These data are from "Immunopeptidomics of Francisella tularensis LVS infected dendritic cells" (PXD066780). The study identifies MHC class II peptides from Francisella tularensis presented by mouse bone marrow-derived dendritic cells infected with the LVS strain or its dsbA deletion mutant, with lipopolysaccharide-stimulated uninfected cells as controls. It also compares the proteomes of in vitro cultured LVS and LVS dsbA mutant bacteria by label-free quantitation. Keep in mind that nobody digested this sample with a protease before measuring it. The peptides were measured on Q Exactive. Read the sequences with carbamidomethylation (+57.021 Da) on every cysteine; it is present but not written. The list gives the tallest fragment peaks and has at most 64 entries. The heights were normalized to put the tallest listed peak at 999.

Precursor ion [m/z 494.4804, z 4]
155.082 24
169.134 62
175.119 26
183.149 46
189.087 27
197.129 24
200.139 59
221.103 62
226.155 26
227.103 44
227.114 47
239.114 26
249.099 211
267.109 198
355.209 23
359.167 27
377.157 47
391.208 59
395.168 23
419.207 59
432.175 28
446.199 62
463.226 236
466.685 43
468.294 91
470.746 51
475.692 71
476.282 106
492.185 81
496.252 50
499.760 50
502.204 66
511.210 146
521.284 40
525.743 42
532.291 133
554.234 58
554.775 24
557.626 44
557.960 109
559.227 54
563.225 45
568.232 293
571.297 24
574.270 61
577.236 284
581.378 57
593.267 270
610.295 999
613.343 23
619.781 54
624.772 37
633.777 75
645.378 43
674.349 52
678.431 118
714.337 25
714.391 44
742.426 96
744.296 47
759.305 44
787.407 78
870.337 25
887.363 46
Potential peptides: {"EHQDAYHSANLVFSRSN": "90%"}
Modifications: none
Elemental formula: C84H123N27O29
Calculated monoisotopic mass: 1973.8980 Da
Error: -2.8 ppm
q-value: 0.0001
Protein: Alpha-2-macroglobulin (A2M, Q7SIH1)
Species: Bos taurus
Measured neutral mass: 1973.892 Da
Residues whose order the peaks leave open: E1-H2, D4-Y6, H7-N10, S14-N17
Fragment matches: {"y4": 463.226, "y5": 610.295, "b2": 267.109, "b3": 395.168, "b6": 744.296, "b10^2+": 577.236, "b11^2+": 633.777, "y3-NH3": 359.167, "y4-NH3": 446.199, "y5-NH3": 593.267, "b2-H2O": 249.099, "b3-H2O": 377.157, "b4-H2O": 492.185, "b5-H2O": 563.225, "b7-H2O^2+": 432.175, "b8-H2O^2+": 475.692, "b9-H2O^2+": 511.210, "b10-H2O^2+": 568.232, "b11-H2O^2+": 624.772, "a2": 239.114, "internal FSR": 391.208}